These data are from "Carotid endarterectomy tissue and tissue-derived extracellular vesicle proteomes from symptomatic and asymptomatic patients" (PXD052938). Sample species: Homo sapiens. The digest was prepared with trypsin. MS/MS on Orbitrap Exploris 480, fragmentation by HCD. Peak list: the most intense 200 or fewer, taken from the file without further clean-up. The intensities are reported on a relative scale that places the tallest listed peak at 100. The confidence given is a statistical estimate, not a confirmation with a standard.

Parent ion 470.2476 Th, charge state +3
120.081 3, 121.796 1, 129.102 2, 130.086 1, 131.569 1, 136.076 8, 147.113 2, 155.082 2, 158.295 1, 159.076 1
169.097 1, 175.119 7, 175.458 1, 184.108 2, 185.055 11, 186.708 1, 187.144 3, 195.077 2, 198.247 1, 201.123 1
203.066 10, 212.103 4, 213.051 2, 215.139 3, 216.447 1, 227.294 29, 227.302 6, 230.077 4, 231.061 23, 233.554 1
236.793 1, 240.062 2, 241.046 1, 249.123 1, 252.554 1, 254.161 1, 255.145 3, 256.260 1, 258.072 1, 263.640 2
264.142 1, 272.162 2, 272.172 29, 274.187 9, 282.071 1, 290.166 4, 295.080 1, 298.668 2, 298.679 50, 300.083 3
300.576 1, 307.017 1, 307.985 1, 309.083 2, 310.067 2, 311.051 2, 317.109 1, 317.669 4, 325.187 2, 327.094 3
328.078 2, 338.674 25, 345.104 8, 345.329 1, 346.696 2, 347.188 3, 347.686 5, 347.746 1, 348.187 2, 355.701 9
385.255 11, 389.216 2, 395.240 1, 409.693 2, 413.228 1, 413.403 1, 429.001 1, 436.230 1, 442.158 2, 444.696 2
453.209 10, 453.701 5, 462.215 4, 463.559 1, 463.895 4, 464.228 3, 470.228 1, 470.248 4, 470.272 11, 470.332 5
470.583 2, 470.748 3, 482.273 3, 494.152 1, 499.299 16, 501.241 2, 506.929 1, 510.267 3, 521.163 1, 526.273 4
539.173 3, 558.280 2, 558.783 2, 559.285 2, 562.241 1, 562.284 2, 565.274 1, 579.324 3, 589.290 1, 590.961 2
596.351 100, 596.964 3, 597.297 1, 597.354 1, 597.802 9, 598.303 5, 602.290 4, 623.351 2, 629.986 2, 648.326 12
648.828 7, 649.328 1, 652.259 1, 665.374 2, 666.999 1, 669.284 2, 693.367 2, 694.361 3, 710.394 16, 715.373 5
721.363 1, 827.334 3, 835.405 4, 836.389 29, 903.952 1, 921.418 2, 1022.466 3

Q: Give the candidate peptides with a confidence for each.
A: LTAGRTDPAHDVR
Assignment confidence: secure, 99%

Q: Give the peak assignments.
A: y1 175.119, y2 274.187, y3 389.216, y4 526.273, y4²⁺ 263.640, y6 694.361, y6²⁺ 347.686, y10²⁺ 562.284, y11²⁺ 597.802, y12²⁺ 648.326, b2 215.139, b5 499.299, b7 715.373, y11-NH3²⁺ 589.290, b4-H2O 325.187, b5-NH3 482.273, a2 187.144, prec³⁺ 470.248, y4²⁺ 13C 264.142, y6²⁺ 13C 348.187, prec³⁺ 13C 470.583, y11²⁺ 13C 598.303, y12²⁺ 13C 648.828, y12²⁺ 13C2 649.328

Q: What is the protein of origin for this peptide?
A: Collagen alpha-1(VI) chain (COL6A1, P12109), residues 860 to 872.

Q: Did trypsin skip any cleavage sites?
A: Uncut after R5; total 1.

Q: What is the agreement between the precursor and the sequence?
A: Theoretical m/z = 470.2479, thus error = -0.6 ppm.

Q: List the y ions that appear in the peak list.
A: y1, y2, y3, y4, y6, y10, y11 and y12.